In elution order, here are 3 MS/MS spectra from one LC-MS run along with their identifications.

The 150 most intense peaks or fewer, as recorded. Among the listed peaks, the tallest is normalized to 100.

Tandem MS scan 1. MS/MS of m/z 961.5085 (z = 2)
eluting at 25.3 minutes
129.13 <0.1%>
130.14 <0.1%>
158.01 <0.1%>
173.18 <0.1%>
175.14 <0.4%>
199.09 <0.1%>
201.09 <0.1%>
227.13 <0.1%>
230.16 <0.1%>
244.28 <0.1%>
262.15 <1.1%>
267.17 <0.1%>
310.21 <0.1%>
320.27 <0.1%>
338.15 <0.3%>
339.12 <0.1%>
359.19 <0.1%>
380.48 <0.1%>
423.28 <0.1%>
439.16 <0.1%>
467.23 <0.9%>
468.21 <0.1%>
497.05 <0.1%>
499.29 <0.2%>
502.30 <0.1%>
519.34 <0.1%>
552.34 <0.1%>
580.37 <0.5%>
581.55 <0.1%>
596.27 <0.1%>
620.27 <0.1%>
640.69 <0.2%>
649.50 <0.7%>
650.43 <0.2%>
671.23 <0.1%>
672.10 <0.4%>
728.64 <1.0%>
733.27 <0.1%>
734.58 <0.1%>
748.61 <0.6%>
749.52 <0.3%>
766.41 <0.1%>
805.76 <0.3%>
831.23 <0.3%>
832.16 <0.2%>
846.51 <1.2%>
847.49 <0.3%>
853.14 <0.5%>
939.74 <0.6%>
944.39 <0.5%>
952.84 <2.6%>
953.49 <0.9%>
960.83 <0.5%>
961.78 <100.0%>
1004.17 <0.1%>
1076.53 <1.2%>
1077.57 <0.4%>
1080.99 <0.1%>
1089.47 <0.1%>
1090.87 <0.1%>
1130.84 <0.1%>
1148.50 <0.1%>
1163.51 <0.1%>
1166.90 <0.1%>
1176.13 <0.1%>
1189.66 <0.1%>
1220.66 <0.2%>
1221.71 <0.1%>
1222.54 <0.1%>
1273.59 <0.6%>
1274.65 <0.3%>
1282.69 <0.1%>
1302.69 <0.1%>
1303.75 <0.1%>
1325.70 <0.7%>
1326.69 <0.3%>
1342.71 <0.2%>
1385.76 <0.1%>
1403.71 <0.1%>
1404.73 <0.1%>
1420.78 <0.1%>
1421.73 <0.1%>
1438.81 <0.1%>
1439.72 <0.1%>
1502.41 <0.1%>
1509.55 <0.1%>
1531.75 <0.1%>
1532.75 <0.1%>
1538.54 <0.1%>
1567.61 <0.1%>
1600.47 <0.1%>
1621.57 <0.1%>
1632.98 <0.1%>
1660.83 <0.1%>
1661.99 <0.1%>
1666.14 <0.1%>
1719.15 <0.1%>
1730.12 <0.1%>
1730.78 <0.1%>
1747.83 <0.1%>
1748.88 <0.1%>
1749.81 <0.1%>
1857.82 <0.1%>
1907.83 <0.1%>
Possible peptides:
  SIHEIPRQDILTQESR: high
Mods: none; Formula: C81H136N26O28; Precursor mass error: +0.4 ppm; Explained intensity: 13%; Organism: Mus musculus
Explained peaks: 175.14 [y1+], 262.15 [y2+], 519.34 [y4+], 620.27 [y5+], 733.27 [y6+], 846.51 [y7+], 1089.47 [y9+], 1342.71 [y11+], 672.10 [y11++], 728.64 [y12++], 201.09 [b2+], 338.15 [b3+], 467.23 [b4+], 580.37 [b5+], 1076.53 [b9+], 1189.66 [b10+], 1302.69 [b11+], 1403.71 [b12+], 766.41 [b13++], 1660.83 [b14+], 831.23 [b14++], 244.28 [y2-H2O+], 502.30 [y4-NH3+], 1325.70 [y11-NH3+], 1438.81 [y12-NH3+], 320.27 [b3-H2O+], 1385.76 [b12-H2O+], 173.18 [a2+], 310.21 [a3+], 439.16 [a4+], 552.34 [a5+], 649.50 [a6+], 952.84 [p-H2O++], 953.49 [p-NH3++], 468.21 [b4+ M+1], 581.55 [b5+ M+1], 847.49 [y7+ M+1], 1077.57 [b9+ M+1], 1326.69 [y11-NH3+ M+1], 1404.73 [b12+ M+1], 1439.72 [y12-NH3+ M+1], 1661.99 [b14+ M+1]

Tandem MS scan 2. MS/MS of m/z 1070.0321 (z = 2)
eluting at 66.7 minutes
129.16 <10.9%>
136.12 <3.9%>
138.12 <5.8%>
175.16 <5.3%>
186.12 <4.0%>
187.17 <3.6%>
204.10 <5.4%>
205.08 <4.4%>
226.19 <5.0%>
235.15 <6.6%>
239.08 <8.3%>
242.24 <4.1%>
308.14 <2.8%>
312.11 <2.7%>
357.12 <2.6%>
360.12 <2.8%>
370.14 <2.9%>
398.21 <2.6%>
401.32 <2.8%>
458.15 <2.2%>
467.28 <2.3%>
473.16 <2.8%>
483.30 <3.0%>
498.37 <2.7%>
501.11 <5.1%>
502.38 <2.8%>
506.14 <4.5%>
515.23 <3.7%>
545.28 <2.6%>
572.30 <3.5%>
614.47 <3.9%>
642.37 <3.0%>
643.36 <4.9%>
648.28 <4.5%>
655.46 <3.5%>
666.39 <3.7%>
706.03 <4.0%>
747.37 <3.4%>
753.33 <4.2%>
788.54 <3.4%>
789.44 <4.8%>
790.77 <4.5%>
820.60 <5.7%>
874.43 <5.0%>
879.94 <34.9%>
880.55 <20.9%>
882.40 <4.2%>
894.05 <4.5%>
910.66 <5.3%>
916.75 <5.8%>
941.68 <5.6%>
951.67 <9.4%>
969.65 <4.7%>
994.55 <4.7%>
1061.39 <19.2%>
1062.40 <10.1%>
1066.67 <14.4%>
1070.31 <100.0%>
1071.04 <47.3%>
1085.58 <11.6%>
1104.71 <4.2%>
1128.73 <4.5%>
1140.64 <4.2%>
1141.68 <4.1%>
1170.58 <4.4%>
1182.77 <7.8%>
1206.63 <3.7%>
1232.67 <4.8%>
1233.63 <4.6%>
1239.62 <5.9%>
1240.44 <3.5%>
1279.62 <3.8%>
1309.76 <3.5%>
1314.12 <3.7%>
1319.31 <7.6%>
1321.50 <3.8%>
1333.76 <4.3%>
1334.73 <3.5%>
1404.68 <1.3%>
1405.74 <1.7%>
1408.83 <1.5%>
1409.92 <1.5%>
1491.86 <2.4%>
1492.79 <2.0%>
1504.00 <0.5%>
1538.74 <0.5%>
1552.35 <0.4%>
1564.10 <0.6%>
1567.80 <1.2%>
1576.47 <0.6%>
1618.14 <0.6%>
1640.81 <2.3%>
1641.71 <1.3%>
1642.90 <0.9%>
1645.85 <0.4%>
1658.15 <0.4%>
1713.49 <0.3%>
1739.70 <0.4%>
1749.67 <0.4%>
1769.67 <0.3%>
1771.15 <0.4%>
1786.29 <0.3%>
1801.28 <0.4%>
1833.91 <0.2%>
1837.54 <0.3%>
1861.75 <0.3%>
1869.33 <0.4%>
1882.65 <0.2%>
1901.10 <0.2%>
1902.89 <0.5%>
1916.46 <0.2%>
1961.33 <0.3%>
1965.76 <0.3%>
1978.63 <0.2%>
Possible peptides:
  HTMMFSATFPKEIQMLAR: high
Mods: none; Formula: C95H151N25O25S3; Precursor mass error: +1.0 ppm; Explained intensity: 15%
Explained peaks: 175.16 [y1+], 1085.58 [y9+], 1232.67 [y10+], 1333.76 [y11+], 1404.68 [y12+], 1491.86 [y13+], 239.08 [b2+], 370.14 [b3+], 501.11 [b4+], 648.28 [b5+], 1279.62 [b11+], 1408.83 [b12+], 483.30 [b4-H2O+], 1061.39 [p-H2O++], 1233.63 [y10+ M+1], 1334.73 [y11+ M+1], 1409.92 [b12+ M+1], 1492.79 [y13+ M+1]

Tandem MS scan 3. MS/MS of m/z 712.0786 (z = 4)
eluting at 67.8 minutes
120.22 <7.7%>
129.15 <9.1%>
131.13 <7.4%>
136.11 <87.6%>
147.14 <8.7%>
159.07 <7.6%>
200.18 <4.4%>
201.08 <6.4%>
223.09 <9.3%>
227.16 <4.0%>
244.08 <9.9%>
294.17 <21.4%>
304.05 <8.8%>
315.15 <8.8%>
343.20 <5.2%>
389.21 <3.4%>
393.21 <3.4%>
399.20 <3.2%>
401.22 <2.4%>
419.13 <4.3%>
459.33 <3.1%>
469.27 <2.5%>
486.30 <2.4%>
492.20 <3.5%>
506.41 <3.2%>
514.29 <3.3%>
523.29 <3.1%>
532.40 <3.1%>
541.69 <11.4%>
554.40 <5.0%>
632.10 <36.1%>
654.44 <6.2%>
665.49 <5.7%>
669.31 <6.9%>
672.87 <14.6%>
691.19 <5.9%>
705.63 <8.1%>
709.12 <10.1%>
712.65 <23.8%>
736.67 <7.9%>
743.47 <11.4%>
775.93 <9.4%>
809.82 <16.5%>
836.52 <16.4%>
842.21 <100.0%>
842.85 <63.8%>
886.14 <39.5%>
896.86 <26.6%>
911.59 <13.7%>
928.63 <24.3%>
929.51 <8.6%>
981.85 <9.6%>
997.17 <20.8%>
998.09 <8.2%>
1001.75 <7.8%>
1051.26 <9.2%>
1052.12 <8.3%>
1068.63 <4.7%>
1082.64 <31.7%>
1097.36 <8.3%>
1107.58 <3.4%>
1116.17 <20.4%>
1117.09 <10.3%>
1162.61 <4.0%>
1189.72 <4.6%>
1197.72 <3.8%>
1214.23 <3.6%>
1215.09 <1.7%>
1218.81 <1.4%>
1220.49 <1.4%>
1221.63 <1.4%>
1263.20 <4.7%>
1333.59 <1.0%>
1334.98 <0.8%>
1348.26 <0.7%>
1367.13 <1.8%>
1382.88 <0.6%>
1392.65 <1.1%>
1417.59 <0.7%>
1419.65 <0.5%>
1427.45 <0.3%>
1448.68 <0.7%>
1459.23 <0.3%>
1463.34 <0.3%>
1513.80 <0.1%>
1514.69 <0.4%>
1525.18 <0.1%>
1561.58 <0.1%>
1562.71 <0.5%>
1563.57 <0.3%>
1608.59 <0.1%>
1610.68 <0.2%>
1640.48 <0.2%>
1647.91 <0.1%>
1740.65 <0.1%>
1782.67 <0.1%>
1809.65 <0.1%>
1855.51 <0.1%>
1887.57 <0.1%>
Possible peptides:
  ASYPCMSLHGGIDQYDRDSIINDFK: high
Mods: none; Formula: C123H185N33O41S2; Precursor mass error: +0.2 ppm; Explained intensity: 44%; Organism: Mus musculus
Explained peaks: 147.14 [y1+], 294.17 [y2+], 523.29 [y4+], 836.52 [y7+], 1107.58 [y9+], 554.40 [y9++], 1513.80 [y12+], 928.63 [y16++], 997.17 [y17++], 1097.36 [y19++], 1214.23 [y21++], 809.82 [y21+++], 842.21 [y22+++], 896.86 [y23+++], 159.07 [b2+], 419.13 [b4+], 129.15 [y1-H2O+], 304.05 [b3-H2O+], 401.22 [b4-H2O+], 131.13 [a2+], 120.22 [immonium F], 136.11 [immonium Y]

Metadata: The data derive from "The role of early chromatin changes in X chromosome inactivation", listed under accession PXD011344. Species of origin: Mus musculus. Proteins were cut into peptides with trypsin. Fragmentation by HCD; spectra measured on Orbitrap Fusion. Fragment masses are of low resolution, good to about 0.5 m/z.